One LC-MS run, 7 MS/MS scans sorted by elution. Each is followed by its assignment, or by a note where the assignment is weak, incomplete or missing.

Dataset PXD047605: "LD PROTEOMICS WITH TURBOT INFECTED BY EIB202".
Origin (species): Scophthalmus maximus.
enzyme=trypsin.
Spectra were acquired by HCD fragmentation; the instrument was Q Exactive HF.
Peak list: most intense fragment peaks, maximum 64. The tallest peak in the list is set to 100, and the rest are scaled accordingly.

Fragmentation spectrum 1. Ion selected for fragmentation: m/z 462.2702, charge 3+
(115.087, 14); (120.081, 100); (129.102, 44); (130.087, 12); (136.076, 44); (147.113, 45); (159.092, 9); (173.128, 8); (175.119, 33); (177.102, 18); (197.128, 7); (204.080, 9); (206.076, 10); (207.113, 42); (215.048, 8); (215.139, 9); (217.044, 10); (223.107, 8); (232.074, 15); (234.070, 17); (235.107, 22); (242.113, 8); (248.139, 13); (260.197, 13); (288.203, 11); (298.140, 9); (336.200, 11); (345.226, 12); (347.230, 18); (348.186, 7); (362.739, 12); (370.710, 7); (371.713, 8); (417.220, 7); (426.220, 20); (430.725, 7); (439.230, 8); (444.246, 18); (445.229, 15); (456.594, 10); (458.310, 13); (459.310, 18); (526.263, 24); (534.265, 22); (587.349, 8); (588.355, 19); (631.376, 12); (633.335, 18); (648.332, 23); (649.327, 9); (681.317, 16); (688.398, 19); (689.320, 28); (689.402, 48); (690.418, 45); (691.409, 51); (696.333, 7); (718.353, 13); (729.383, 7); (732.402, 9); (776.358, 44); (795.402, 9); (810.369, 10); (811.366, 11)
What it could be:
1) KEGKPLVVWGSGK (prob. 90%)
Calculated mass: 1383.7874 Da
Protein: GDP-L-fucose synthase (GFUS, A0A8D3CL33)
Taxon: Scophthalmus maximus
Precursor neutral mass: 1383.789 Da
Fragment assignments:
(115.087, 14) = ?; (120.081, 100) = ?; (129.102, 44) = y1-H2O; (130.087, 12) = y1-NH3; (136.076, 44) = ?; (147.113, 45) = y1; (159.092, 9) = imm W; (173.128, 8) = ?; (175.119, 33) = ?; (177.102, 18) = ?; (197.128, 7) = ?; (204.080, 9) = ?; (206.076, 10) = ?; (207.113, 42) = ?; (215.048, 8) = ?; (215.139, 9) = ?; (217.044, 10) = ?; (223.107, 8) = ?; (232.074, 15) = ?; (234.070, 17) = ?; (235.107, 22) = ?; (242.113, 8) = ?; (248.139, 13) = ?; (260.197, 13) = ?; (288.203, 11) = ?; (298.140, 9) = b3-NH3; (336.200, 11) = ?; (345.226, 12) = ?; (347.230, 18) = ?; (348.186, 7) = y4; (362.739, 12) = ?; (370.710, 7) = ?; (371.713, 8) = ?; (417.220, 7) = ?; (426.220, 20) = ?; (430.725, 7) = ?; (439.230, 8) = ?; (444.246, 18) = ?; (445.229, 15) = ?; (456.594, 10) = precursor-NH3 3+; (458.310, 13) = ?; (459.310, 18) = ?; (526.263, 24) = ?; (534.265, 22) = y5; (587.349, 8) = ?; (588.355, 19) = ?; (631.376, 12) = ?; (633.335, 18) = y6; (648.332, 23) = ?; (649.327, 9) = ?; (681.317, 16) = ?; (688.398, 19) = ?; (689.320, 28) = ?; (689.402, 48) = ?; (690.418, 45) = ?; (691.409, 51) = ?; (696.333, 7) = ?; (718.353, 13) = ?; (729.383, 7) = ?; (732.402, 9) = y7; (776.358, 44) = ?; (795.402, 9) = ?; (810.369, 10) = ?; (811.366, 11) = ?

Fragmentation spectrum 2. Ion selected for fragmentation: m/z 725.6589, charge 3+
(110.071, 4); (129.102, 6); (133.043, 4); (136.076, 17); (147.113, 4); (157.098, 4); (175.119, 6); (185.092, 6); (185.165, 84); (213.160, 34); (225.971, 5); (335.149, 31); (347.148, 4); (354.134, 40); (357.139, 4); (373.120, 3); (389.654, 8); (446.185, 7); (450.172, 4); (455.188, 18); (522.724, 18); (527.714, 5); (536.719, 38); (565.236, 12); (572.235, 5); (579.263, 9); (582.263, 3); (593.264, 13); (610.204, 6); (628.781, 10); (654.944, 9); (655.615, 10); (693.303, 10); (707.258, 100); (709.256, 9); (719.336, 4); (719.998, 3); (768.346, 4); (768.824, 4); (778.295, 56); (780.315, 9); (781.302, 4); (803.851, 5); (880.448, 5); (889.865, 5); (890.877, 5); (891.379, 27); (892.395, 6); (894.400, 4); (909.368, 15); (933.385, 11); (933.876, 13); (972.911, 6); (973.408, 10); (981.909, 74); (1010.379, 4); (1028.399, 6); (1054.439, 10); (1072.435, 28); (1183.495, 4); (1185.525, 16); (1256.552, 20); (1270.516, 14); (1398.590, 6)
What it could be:
1) IVPSGDAHQSEYIAPC[Carbamidomethyl]DC[Carbamidomethyl]R (prob. 99%)
Calculated mass: 2173.9521 Da
Precursor neutral mass: 2173.955 Da
Fragment assignments:
(110.071, 4) = imm H; (129.102, 6) = ?; (133.043, 4) = imm C(cam); (136.076, 17) = imm Y; (147.113, 4) = ?; (157.098, 4) = PS-CO internal; (175.119, 6) = y1; (185.092, 6) = PS internal; (185.165, 84) = a2; (213.160, 34) = b2; (225.971, 5) = ?; (335.149, 31) = y2; (347.148, 4) = ?; (354.134, 40) = y5 2+; (357.139, 4) = PSGD internal; (373.120, 3) = PC[Carbamidomethyl]D internal; (389.654, 8) = y6 2+; (446.185, 7) = y7 2+; (450.172, 4) = y3; (455.188, 18) = ?; (522.724, 18) = ?; (527.714, 5) = ?; (536.719, 38) = ?; (565.236, 12) = PSGDAH internal; (572.235, 5) = ?; (579.263, 9) = ?; (582.263, 3) = ?; (593.264, 13) = ?; (610.204, 6) = y4; (628.781, 10) = ?; (654.944, 9) = y17 3+; (655.615, 10) = ?; (693.303, 10) = ?; (707.258, 100) = y5; (709.256, 9) = ?; (719.336, 4) = ?; (719.998, 3) = ?; (768.346, 4) = ?; (768.824, 4) = ?; (778.295, 56) = y6; (780.315, 9) = ?; (781.302, 4) = ?; (803.851, 5) = y13 2+; (880.448, 5) = ?; (889.865, 5) = y15 2+; (890.877, 5) = ?; (891.379, 27) = y7; (892.395, 6) = ?; (894.400, 4) = ?; (909.368, 15) = ?; (933.385, 11) = y16 2+; (933.876, 13) = ?; (972.911, 6) = y17-H2O 2+; (973.408, 10) = y17-NH3 2+; (981.909, 74) = y17 2+; (1010.379, 4) = ?; (1028.399, 6) = ?; (1054.439, 10) = y8; (1072.435, 28) = ?; (1183.495, 4) = y9; (1185.525, 16) = ?; (1256.552, 20) = ?; (1270.516, 14) = y10; (1398.590, 6) = y11

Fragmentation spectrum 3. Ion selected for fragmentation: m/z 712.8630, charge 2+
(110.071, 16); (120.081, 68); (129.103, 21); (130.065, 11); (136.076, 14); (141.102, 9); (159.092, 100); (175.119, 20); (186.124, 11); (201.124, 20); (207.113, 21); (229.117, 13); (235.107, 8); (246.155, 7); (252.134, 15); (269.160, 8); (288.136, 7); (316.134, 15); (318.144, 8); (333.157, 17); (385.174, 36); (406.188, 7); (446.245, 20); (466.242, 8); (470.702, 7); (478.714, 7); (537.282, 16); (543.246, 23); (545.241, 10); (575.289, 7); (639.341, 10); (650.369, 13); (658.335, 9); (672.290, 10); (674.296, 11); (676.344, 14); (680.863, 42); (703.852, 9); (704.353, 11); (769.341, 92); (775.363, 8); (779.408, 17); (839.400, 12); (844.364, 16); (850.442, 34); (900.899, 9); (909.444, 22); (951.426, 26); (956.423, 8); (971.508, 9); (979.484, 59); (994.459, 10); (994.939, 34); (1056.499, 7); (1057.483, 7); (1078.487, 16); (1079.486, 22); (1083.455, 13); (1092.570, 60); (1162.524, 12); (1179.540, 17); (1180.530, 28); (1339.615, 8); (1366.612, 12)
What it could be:
1) M[Oxidation]K[Carbamidomethyl]LEAEIAQYR (prob. 45%)
2) [Carbamidomethyl]-M[Oxidation]KLEAEIAQYR (prob. 30%)
Too few site-determining ions to place the modification firmly.
Precursor neutral mass: 1423.711 Da
Fragment assignments, assuming the first:
(110.071, 16) = ?; (120.081, 68) = ?; (129.103, 21) = ?; (130.065, 11) = ?; (136.076, 14) = imm Y; (141.102, 9) = ?; (159.092, 100) = ?; (175.119, 20) = y1; (186.124, 11) = ?; (201.124, 20) = ?; (207.113, 21) = ?; (229.117, 13) = ?; (235.107, 8) = ?; (246.155, 7) = ?; (252.134, 15) = ?; (269.160, 8) = b2-CH4SO; (288.136, 7) = ?; (316.134, 15) = b2-NH3; (318.144, 8) = ?; (333.157, 17) = b2; (385.174, 36) = ?; (406.188, 7) = ?; (446.245, 20) = b3; (466.242, 8) = y3; (470.702, 7) = ?; (478.714, 7) = ?; (537.282, 16) = y4; (543.246, 23) = ?; (545.241, 10) = ?; (575.289, 7) = b4; (639.341, 10) = y10 2+; (650.369, 13) = y5; (658.335, 9) = ?; (672.290, 10) = ?; (674.296, 11) = ?; (676.344, 14) = ?; (680.863, 42) = precursor-CH4SO 2+; (703.852, 9) = precursor-H2O 2+; (704.353, 11) = precursor-NH3 2+; (769.341, 92) = ?; (775.363, 8) = b6; (779.408, 17) = y6; (839.400, 12) = ?; (844.364, 16) = ?; (850.442, 34) = y7; (900.899, 9) = ?; (909.444, 22) = ?; (951.426, 26) = ?; (956.423, 8) = ?; (971.508, 9) = ?; (979.484, 59) = y8; (994.459, 10) = ?; (994.939, 34) = ?; (1056.499, 7) = ?; (1057.483, 7) = ?; (1078.487, 16) = ?; (1079.486, 22) = ?; (1083.455, 13) = ?; (1092.570, 60) = y9; (1162.524, 12) = ?; (1179.540, 17) = ?; (1180.530, 28) = ?; (1339.615, 8) = ?; (1366.612, 12) = ?

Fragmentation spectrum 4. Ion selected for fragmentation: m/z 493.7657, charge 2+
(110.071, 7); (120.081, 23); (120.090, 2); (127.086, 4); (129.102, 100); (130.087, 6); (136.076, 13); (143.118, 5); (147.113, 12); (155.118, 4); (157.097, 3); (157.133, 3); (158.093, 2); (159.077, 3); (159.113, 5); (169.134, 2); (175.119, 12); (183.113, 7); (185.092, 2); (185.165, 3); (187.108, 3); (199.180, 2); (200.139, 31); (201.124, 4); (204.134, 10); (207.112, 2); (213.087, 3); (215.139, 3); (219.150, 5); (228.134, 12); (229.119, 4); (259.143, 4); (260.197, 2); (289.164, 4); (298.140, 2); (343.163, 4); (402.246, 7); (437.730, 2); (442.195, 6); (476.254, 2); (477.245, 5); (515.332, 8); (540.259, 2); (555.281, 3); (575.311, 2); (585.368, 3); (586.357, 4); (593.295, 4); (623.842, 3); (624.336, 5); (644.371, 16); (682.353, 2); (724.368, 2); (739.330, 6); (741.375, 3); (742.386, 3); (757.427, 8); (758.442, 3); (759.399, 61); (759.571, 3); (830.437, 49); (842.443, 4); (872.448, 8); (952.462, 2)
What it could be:
1) [Carbamidomethyl]-VADELLNR (prob. 80%)
Precursor neutral mass: 985.517 Da
Fragment assignments:
(110.071, 7) = ?; (120.081, 23) = ?; (120.090, 2) = ?; (127.086, 4) = ?; (129.102, 100) = a1; (130.087, 6) = ?; (136.076, 13) = ?; (143.118, 5) = ?; (147.113, 12) = ?; (155.118, 4) = ?; (157.097, 3) = b1; (157.133, 3) = ?; (158.093, 2) = y1-NH3; (159.077, 3) = ?; (159.113, 5) = ?; (169.134, 2) = ?; (175.119, 12) = y1; (183.113, 7) = ?; (185.092, 2) = ?; (185.165, 3) = ?; (187.108, 3) = ?; (199.180, 2) = ?; (200.139, 31) = a2; (201.124, 4) = ?; (204.134, 10) = ?; (207.112, 2) = ?; (213.087, 3) = ?; (215.139, 3) = ?; (219.150, 5) = ?; (228.134, 12) = b2; (229.119, 4) = ?; (259.143, 4) = ?; (260.197, 2) = ?; (289.164, 4) = y2; (298.140, 2) = ?; (343.163, 4) = b3; (402.246, 7) = y3; (437.730, 2) = ?; (442.195, 6) = ?; (476.254, 2) = ?; (477.245, 5) = ?; (515.332, 8) = y4; (540.259, 2) = ?; (555.281, 3) = ?; (575.311, 2) = ?; (585.368, 3) = ?; (586.357, 4) = ?; (593.295, 4) = ?; (623.842, 3) = ?; (624.336, 5) = ?; (644.371, 16) = y5; (682.353, 2) = ?; (724.368, 2) = ?; (739.330, 6) = ?; (741.375, 3) = ?; (742.386, 3) = ?; (757.427, 8) = ?; (758.442, 3) = ?; (759.399, 61) = y6; (759.571, 3) = ?; (830.437, 49) = y7; (842.443, 4) = ?; (872.448, 8) = ?; (952.462, 2) = ?

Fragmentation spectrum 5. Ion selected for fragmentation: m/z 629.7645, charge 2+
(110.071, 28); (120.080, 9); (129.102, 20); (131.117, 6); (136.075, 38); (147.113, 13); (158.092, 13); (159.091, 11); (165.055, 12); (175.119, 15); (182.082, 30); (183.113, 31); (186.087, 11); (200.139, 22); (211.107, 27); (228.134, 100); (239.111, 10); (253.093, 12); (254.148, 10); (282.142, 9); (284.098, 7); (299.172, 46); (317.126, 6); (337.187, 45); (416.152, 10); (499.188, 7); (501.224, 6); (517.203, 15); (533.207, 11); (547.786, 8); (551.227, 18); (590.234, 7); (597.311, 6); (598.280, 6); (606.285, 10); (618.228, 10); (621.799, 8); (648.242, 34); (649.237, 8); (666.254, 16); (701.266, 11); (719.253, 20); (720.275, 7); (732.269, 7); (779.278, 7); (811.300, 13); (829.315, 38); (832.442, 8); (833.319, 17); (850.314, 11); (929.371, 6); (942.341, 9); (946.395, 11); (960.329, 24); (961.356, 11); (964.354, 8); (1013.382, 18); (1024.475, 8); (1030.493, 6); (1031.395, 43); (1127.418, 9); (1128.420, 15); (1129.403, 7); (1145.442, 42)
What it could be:
1) INAMYDHTMY (prob. 99%)
Calculated mass: 1257.5158 Da
Precursor neutral mass: 1257.514 Da
Fragment assignments:
(110.071, 28) = imm H; (120.080, 9) = ?; (129.102, 20) = ?; (131.117, 6) = ?; (136.075, 38) = imm Y; (147.113, 13) = ?; (158.092, 13) = NA-CO internal; (159.091, 11) = ?; (165.055, 12) = ?; (175.119, 15) = ?; (182.082, 30) = y1; (183.113, 31) = ?; (186.087, 11) = NA internal; (200.139, 22) = a2; (211.107, 27) = b2-NH3; (228.134, 100) = b2; (239.111, 10) = HT internal; (253.093, 12) = DH internal; (254.148, 10) = ?; (282.142, 9) = b3-NH3; (284.098, 7) = ?; (299.172, 46) = b3; (317.126, 6) = NAM internal; (337.187, 45) = ?; (416.152, 10) = ?; (499.188, 7) = ?; (501.224, 6) = ?; (517.203, 15) = YDHT internal; (533.207, 11) = ?; (547.786, 8) = ?; (551.227, 18) = y4; (590.234, 7) = ?; (597.311, 6) = ?; (598.280, 6) = ?; (606.285, 10) = ?; (618.228, 10) = ?; (621.799, 8) = ?; (648.242, 34) = y5-H2O; (649.237, 8) = ?; (666.254, 16) = y5; (701.266, 11) = ?; (719.253, 20) = ?; (720.275, 7) = ?; (732.269, 7) = ?; (779.278, 7) = ?; (811.300, 13) = y6-H2O; (829.315, 38) = y6; (832.442, 8) = ?; (833.319, 17) = ?; (850.314, 11) = ?; (929.371, 6) = b8-NH3; (942.341, 9) = y7-H2O; (946.395, 11) = b8; (960.329, 24) = ?; (961.356, 11) = ?; (964.354, 8) = ?; (1013.382, 18) = y8-H2O; (1024.475, 8) = ?; (1030.493, 6) = ?; (1031.395, 43) = y8; (1127.418, 9) = y9-H2O; (1128.420, 15) = y9-NH3; (1129.403, 7) = ?; (1145.442, 42) = y9

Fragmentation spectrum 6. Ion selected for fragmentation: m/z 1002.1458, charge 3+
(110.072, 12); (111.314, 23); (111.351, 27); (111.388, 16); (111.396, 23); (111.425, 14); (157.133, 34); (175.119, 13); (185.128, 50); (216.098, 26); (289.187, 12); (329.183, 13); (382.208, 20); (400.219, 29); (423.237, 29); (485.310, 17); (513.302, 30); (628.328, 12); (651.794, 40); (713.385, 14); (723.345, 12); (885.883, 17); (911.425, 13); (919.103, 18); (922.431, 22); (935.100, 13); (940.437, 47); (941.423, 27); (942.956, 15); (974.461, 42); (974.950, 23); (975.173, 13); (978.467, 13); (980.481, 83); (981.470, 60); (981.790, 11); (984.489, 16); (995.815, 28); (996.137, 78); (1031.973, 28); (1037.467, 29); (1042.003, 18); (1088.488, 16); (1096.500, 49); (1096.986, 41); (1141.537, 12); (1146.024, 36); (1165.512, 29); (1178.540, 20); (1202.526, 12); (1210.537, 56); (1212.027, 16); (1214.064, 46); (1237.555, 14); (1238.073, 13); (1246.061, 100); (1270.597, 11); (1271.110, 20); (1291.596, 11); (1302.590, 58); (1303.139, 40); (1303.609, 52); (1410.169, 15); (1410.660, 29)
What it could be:
1) ALSQLAEVEDKM[Oxidation]EQLHQDQAANDTFR via the M+1 peak (prob. 99%)
Calculated mass: 3002.4040 Da
Precursor neutral mass: 3003.416 Da (M+1 peak)
Fragment assignments:
(110.072, 12) = imm H; (111.314, 23) = ?; (111.351, 27) = ?; (111.388, 16) = ?; (111.396, 23) = ?; (111.425, 14) = ?; (157.133, 34) = a2; (175.119, 13) = y1; (185.128, 50) = b2; (216.098, 26) = SQ internal; (289.187, 12) = ?; (329.183, 13) = LSQ internal; (382.208, 20) = b4-H2O; (400.219, 29) = b4; (423.237, 29) = y3; (485.310, 17) = a5; (513.302, 30) = b5; (628.328, 12) = ?; (651.794, 40) = y11 2+; (713.385, 14) = b7; (723.345, 12) = y6; (885.883, 17) = ?; (911.425, 13) = b16-NH3 2+; (919.103, 18) = ?; (922.431, 22) = y8; (935.100, 13) = ?; (940.437, 47) = y24 3+; (941.423, 27) = ?; (942.956, 15) = ?; (974.461, 42) = y16 2+; (974.950, 23) = ?; (975.173, 13) = ?; (978.467, 13) = ?; (980.481, 83) = precursor-CH4SO 3+; (981.470, 60) = ?; (981.790, 11) = ?; (984.489, 16) = ?; (995.815, 28) = precursor-H2O 3+; (996.137, 78) = precursor-NH3 3+; (1031.973, 28) = y17 2+; (1037.467, 29) = y9; (1042.003, 18) = ?; (1088.488, 16) = ?; (1096.500, 49) = y18 2+; (1096.986, 41) = ?; (1141.537, 12) = ?; (1146.024, 36) = y19 2+; (1165.512, 29) = y10; (1178.540, 20) = y20-CH4SO 2+; (1202.526, 12) = ?; (1210.537, 56) = y20 2+; (1212.027, 16) = ?; (1214.064, 46) = y21-CH4SO 2+; (1237.555, 14) = y21-NH3 2+; (1238.073, 13) = ?; (1246.061, 100) = y21 2+; (1270.597, 11) = ?; (1271.110, 20) = ?; (1291.596, 11) = ?; (1302.590, 58) = y11; (1303.139, 40) = ?; (1303.609, 52) = ?; (1410.169, 15) = y24 2+; (1410.660, 29) = y24 2+ isotope

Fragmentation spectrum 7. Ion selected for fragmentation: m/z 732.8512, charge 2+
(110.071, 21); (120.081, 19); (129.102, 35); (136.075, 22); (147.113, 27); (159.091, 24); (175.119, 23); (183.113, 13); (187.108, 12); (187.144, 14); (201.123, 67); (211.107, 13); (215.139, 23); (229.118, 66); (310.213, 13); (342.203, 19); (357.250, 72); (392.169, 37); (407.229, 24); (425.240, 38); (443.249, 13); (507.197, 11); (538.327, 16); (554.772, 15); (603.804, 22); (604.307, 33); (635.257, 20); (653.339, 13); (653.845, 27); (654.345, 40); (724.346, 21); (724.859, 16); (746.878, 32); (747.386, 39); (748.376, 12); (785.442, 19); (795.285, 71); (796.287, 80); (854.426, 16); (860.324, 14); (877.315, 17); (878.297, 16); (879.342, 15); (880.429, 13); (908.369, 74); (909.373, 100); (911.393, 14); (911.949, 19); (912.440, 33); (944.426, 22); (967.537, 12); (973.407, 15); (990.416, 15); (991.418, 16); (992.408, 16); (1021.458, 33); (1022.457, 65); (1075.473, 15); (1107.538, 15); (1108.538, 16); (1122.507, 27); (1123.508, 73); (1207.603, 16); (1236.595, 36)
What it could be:
1) EVLTLLC[Carbamidomethyl]QDC[Carbamidomethyl]GR via the M+1 peak (prob. 99%)
Calculated mass: 1462.6908 Da
Precursor neutral mass: 1463.688 Da (M+1 peak)
Fragment assignments:
(110.071, 21) = ?; (120.081, 19) = ?; (129.102, 35) = ?; (136.075, 22) = ?; (147.113, 27) = ?; (159.091, 24) = ?; (175.119, 23) = y1; (183.113, 13) = ?; (187.108, 12) = ?; (187.144, 14) = ?; (201.123, 67) = a2; (211.107, 13) = b2-H2O; (215.139, 23) = ?; (229.118, 66) = b2; (310.213, 13) = ?; (342.203, 19) = b3; (357.250, 72) = ?; (392.169, 37) = y3; (407.229, 24) = ?; (425.240, 38) = b4-H2O; (443.249, 13) = b4; (507.197, 11) = y4; (538.327, 16) = b5-H2O; (554.772, 15) = ?; (603.804, 22) = ?; (604.307, 33) = ?; (635.257, 20) = y5; (653.339, 13) = ?; (653.845, 27) = ?; (654.345, 40) = ?; (724.346, 21) = ?; (724.859, 16) = ?; (746.878, 32) = ?; (747.386, 39) = ?; (748.376, 12) = ?; (785.442, 19) = ?; (795.285, 71) = y6; (796.287, 80) = y6 isotope; (854.426, 16) = ?; (860.324, 14) = ?; (877.315, 17) = ?; (878.297, 16) = ?; (879.342, 15) = ?; (880.429, 13) = ?; (908.369, 74) = y7; (909.373, 100) = y7 isotope; (911.393, 14) = ?; (911.949, 19) = ?; (912.440, 33) = ?; (944.426, 22) = ?; (967.537, 12) = ?; (973.407, 15) = ?; (990.416, 15) = ?; (991.418, 16) = ?; (992.408, 16) = ?; (1021.458, 33) = y8; (1022.457, 65) = y8 isotope; (1075.473, 15) = ?; (1107.538, 15) = ?; (1108.538, 16) = ?; (1122.507, 27) = y9; (1123.508, 73) = y9 isotope; (1207.603, 16) = ?; (1236.595, 36) = ?